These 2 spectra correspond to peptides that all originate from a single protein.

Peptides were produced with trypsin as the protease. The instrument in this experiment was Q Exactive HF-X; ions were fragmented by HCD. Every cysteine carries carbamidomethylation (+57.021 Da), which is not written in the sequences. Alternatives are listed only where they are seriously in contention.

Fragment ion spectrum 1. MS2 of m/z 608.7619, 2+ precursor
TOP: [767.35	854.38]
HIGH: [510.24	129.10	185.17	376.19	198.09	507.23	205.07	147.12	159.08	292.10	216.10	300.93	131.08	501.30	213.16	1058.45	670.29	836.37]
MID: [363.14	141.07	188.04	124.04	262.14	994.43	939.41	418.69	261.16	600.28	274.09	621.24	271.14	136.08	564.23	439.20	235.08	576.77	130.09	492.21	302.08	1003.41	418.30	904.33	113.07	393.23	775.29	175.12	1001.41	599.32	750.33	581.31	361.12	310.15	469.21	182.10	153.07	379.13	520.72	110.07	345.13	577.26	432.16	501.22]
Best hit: ASGM(ox)SPYMNDK, 99%
Peak labels: 147.12 [y1], 262.14 [y2], 376.19 [y3], 507.23 [y4], 670.29 [y5], 767.35 [y6], 854.38 [y7], 1001.41 [y8], 501.22 [y8^2], 1058.45 [y9], 159.08 [b2], 216.10 [b3], 363.14 [b4], 129.10 [y1-H2O], 130.09 [y1-NH3], 750.33 [y6-NH3], 836.37 [y7-H2O], 418.69 [y7-H2O^2], 469.21 [y8-CH4SO^2], 492.21 [y8-H2O^2], 520.72 [y9-H2O^2], 564.23 [y10-H2O^2], 141.07 [b2-H2O], 198.09 [b3-H2O], 345.13 [b4-H2O], 432.16 [b5-H2O], 131.08 [a2], 205.07 [int(GM(ox))], 235.08 [int(M(ox)S)], 274.09 [int(SGM(ox)-H2O)], 292.10 [int(SGM(ox))], 361.12 [int(MND)], 379.13 [int(SGM(ox)S)], 621.24 [int(PYMND)], 136.08 [immonium Y]

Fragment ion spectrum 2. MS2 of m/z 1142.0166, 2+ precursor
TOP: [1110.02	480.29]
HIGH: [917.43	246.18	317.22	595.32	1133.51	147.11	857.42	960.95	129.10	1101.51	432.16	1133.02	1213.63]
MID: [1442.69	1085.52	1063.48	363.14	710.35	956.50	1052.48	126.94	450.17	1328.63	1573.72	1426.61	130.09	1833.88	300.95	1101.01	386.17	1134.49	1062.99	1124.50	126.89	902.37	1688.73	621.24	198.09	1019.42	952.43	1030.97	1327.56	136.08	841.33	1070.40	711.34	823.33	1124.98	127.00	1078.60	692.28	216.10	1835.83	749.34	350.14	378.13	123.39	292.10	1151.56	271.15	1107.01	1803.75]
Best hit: ASGM(ox)SPYMNDKEVFDDYAVK, 99%
Peak labels: 147.11 [y1], 246.18 [y2], 317.22 [y3], 480.29 [y4], 595.32 [y5], 710.35 [y6], 857.42 [y7], 1085.52 [y9], 1213.63 [y10], 1442.69 [y12], 1833.88 [y15], 917.43 [y15^2], 960.95 [y16^2], 1062.99 [y18^2], 216.10 [b3], 363.14 [b4], 450.17 [b5], 841.33 [b8], 1070.40 [b10], 1327.56 [b12], 1426.61 [b13], 1688.73 [b15], 1803.75 [b16], 902.37 [b16^2], 1019.42 [b18^2], 129.10 [y1-H2O], 130.09 [y1-NH3], 952.43 [y16-NH3^2], 198.09 [b3-H2O], 386.17 [b5-CH4SO], 432.16 [b5-H2O], 692.28 [b7-H2O], 823.33 [b8-H2O], 1110.02 [p-CH4SO^2], 1133.02 [p-H2O^2], 1133.51 [p-NH3^2], 292.10 [int(SGM(ox))], 350.14 [int(DYA)], 378.13 [int(FDD)], 621.24 [int(PYMND)], 749.34 [int(PYMNDK)], 136.08 [immonium Y], 1063.48 [y18^2 iso1]

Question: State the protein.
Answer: Tyrosine decarboxylase (tdc, A0AAW9K3Z8, Carnobacterium maltaromaticum).

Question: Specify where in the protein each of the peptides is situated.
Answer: ASGMSPYMNDK (584-594), ASGMSPYMNDKEVFDDYAVK (584-603).

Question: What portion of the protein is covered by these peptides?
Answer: 20 of its 618 residues (3%).